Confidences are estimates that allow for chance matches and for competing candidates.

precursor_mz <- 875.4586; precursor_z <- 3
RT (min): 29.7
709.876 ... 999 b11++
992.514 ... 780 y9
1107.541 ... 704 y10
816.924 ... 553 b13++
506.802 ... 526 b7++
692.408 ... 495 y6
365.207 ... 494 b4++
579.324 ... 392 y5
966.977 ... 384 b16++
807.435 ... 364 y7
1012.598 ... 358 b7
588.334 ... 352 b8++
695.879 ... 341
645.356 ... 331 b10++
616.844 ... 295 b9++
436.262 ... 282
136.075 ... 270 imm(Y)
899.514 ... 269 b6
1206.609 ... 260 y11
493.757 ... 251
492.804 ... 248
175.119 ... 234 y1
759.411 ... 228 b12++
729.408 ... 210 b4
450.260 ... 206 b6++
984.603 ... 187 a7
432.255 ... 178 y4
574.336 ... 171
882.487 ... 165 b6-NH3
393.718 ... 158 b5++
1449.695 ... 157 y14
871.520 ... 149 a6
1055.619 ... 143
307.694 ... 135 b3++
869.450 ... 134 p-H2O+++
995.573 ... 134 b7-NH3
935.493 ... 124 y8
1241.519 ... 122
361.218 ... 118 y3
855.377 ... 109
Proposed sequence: [TMT6plex]-LRDDGILYGGEVDGQDIFASVR
ID confidence: 0.90
Formula: C112[13C]4H183N30[15N]O38
Calculated mass: 2623.3445 Da
Mass error: +3.6 ppm
Matched intensity: 86%
Backbone bonds with an ion: 18 of 21
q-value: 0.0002
Protein: Alpha-aminoadipate reductase (CTHT_0055440, G0SC05)
Protein positions: 161-182
Organism: Chaetomium thermophilum
Order not fixed by the main ion series: L1-D3, S20-V21

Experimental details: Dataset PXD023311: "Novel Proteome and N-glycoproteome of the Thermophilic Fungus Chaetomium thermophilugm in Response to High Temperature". Sample: Thermochaetoides thermophila. Recorded for this sample: strain: CGMCC 3.17990; material: mycelium; medium: CCM medium; time: 3 days growth; temperature: 30, 50 and 55 °C mixed in one TMT set; fraction: 14. Protease for the digest: trypsin. Instrument: Q Exactive Plus, HCD.